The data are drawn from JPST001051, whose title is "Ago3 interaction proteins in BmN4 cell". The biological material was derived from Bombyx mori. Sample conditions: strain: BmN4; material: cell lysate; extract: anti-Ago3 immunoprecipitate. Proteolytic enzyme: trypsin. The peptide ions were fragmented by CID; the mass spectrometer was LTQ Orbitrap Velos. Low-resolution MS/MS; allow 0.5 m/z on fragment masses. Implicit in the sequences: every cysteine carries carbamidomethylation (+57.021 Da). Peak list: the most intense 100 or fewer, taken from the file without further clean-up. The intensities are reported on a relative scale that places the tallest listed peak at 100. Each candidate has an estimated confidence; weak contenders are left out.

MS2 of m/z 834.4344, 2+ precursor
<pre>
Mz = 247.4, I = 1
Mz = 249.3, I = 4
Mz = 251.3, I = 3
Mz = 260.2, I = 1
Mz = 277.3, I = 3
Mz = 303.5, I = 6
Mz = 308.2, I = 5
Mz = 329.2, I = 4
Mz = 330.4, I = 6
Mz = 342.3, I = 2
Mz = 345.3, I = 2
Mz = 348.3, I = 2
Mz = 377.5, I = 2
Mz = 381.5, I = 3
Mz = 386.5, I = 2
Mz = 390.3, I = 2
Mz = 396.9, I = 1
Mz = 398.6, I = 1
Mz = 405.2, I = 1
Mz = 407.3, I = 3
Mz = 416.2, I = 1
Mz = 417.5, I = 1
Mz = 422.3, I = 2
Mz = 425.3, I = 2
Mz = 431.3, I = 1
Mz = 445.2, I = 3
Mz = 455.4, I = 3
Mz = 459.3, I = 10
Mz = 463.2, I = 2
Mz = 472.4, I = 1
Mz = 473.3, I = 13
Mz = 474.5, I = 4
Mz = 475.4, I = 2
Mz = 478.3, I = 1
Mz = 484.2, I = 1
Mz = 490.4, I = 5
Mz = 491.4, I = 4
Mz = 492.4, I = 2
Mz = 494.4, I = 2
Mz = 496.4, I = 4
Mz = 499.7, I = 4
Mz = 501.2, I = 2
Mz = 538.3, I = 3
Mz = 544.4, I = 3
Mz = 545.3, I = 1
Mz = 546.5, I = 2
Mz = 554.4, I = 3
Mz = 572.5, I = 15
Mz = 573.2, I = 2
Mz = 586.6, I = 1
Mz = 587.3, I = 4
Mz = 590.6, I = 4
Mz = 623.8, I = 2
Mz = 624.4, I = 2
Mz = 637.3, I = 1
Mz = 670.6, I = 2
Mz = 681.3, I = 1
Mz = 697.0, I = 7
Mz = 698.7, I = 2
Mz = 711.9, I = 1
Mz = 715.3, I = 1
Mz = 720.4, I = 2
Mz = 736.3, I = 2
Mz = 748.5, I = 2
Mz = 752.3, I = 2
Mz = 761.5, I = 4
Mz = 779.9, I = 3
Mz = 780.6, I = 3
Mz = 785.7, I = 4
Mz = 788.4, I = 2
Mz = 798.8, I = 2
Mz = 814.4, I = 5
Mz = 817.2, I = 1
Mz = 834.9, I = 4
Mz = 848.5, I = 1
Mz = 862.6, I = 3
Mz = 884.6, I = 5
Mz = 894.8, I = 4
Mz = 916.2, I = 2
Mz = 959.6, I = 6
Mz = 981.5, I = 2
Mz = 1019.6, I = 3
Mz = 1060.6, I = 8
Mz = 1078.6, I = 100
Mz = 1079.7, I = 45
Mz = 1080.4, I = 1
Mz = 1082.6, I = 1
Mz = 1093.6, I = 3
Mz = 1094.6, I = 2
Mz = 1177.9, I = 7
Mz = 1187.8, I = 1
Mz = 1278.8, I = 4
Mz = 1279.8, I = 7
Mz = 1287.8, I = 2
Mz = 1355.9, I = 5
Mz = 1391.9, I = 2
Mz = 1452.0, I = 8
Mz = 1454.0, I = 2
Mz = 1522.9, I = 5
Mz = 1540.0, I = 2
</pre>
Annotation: [(381.5, "y3 +YAK"), (496.4, "y4 +D"), (624.4, "y5 +K"), (981.5, "y8 +DEL"), (1078.6, "y9 +P"), (1177.9, "y10 +V"), (1278.8, "y11 +T"), (1391.9, "y12 +I"), (277.3, "b2 +FE"), (590.6, "b5 +ITV"), (1287.8, "b11"), (1060.6, "y9-H2O"), (473.3, "b4-H2O"), (572.5, "b5-H2O"), (249.3, "a2"), (474.5, "b4-H2O M+1"), (1079.7, "y9 M+1")]
Peptide call: FEITVPDELKDYAK
Estimated confidence: high
Chemical formula: C77H118N16O25 | Matched intensity: 50% | Bond coverage: 8 of 13 | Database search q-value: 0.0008 | Residues whose order the peaks leave open: F1-E2, D7-L9, Y12-K14